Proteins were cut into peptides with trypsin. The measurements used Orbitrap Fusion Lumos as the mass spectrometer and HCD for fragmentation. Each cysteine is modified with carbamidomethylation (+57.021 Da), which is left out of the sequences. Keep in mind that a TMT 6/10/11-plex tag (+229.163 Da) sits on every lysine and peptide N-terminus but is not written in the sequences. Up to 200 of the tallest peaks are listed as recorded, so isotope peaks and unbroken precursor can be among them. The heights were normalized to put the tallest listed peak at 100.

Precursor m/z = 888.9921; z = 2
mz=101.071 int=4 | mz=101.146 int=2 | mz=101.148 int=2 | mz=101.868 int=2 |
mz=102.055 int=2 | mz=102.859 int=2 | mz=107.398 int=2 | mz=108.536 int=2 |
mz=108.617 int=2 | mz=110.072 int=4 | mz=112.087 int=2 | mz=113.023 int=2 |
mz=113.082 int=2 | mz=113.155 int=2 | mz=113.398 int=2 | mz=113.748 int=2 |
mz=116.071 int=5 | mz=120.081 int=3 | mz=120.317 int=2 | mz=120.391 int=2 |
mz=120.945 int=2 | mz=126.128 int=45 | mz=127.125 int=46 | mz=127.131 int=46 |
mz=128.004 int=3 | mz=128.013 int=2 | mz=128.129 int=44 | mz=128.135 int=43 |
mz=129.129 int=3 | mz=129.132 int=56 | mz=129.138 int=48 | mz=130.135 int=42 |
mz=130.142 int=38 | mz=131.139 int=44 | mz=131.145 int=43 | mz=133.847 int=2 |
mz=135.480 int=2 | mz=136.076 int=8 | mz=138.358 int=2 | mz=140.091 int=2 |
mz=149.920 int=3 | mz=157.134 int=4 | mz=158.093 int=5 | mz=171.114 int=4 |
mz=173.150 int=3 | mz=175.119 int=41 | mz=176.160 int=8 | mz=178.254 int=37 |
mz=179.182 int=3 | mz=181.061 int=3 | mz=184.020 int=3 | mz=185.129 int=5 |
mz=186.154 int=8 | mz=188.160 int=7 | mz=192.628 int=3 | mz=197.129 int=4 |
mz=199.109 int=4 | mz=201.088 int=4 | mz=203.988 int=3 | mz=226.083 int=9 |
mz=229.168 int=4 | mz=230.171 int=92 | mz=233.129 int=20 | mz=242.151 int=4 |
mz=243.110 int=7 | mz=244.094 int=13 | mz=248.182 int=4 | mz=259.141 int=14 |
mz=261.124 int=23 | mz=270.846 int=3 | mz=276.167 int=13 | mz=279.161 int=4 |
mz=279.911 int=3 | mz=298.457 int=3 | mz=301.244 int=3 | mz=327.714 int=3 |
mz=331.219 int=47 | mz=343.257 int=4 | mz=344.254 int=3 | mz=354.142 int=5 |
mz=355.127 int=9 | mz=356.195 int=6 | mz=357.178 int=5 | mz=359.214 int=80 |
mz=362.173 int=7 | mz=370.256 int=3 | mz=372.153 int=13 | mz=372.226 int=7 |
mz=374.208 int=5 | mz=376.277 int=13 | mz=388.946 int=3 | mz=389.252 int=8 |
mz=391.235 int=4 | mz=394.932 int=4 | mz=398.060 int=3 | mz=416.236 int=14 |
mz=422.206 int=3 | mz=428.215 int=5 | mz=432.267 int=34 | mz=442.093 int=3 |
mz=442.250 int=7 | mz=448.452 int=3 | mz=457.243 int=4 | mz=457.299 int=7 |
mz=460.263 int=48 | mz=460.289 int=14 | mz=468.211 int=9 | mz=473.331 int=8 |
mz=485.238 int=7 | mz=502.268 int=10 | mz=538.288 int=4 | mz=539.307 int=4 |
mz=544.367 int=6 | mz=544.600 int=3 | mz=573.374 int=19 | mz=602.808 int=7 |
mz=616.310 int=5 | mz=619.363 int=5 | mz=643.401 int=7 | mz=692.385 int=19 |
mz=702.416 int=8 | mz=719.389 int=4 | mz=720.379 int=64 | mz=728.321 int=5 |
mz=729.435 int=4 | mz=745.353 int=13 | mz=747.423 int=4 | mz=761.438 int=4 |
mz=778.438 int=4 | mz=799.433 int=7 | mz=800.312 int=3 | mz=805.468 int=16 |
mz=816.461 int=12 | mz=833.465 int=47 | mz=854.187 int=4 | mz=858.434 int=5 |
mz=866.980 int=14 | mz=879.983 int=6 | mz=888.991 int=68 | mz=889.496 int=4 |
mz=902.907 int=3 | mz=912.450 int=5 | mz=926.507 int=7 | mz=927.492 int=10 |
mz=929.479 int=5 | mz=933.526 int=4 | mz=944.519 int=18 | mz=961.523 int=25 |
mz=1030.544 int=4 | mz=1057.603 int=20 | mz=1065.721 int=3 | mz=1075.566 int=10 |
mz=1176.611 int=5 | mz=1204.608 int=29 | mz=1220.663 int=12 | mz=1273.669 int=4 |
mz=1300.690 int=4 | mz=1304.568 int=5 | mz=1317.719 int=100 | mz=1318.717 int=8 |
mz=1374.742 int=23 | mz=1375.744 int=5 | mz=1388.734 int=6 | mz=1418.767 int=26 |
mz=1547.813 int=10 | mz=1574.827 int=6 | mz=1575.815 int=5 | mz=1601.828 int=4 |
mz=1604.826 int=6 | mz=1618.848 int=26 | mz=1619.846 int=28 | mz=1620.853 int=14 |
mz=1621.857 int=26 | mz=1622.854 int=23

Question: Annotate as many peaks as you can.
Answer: 175.119 y1 | 276.167 y2 | 389.252 y3 | 460.289 y4 | 573.374 y5 | 702.416 y6 | 816.461 y7 | 944.519 y8 | 1057.603 y9 | 1220.663 y10 | 1317.719 y11 | 1418.767 y12 | 359.214 b1 | 460.263 b2 | 720.379 b4 | 833.465 b5 | 961.523 b6 | 1075.566 b7 | 1204.608 b8 | 1388.734 b10 | 158.093 y1-17 | 259.141 y2-17 | 372.226 y3-17 | 799.433 y7-17 | 926.507 y8-18 | 927.492 y8-17 | 1300.690 y11-17 | 442.250 b2-18 | 539.307 b3-18 | 331.219 a1 | 432.267 a2 | 692.385 a4 | 805.468 a5 | 933.526 a6 | 1176.611 a8 | 879.983 precursor-18^2 | 888.991 precursor^2 | 157.134 int(IA-28) | 171.114 int(TP-28) | 185.129 int(IA) | 199.109 int(TP) | 226.083 int(NE-18) | 233.129 int(PY-28) | 242.151 int(IQ) | 243.110 int(QN) | 244.094 int(NE) | 261.124 int(PY) | 354.142 int(QNE-18) | 356.195 int(IQN) | 357.178 int(NEI) | 362.173 int(TPY) | 372.153 int(QNE) | 374.208 int(PYI) | 428.215 int(NEIA) | 485.238 int(IQNE) | 502.268 int(PYIQ) | 616.310 int(PYIQN) | 745.353 int(PYIQNE) | 101.071 immonium Q | 102.055 immonium E | 112.087 immonium R-17 | 136.076 immonium Y | 230.171 intact tag | 126.128 tag reporter | 127.125 tag reporter | 127.131 tag reporter | 128.129 tag reporter | 128.135 tag reporter | 129.129 tag reporter | 129.132 tag reporter | 129.138 tag reporter | 130.135 tag reporter | 130.142 tag reporter | 131.139 tag reporter | 131.145 tag reporter | 889.496 precursor^2 iso1 | 1318.717 y11 iso1

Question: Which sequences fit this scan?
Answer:
1) ETPYIQNEIALTR (prob. 0.99)

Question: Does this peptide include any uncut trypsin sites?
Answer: No site was missed.

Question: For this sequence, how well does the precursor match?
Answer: Error in ppm: +4.3 (calculated m/z 888.9883).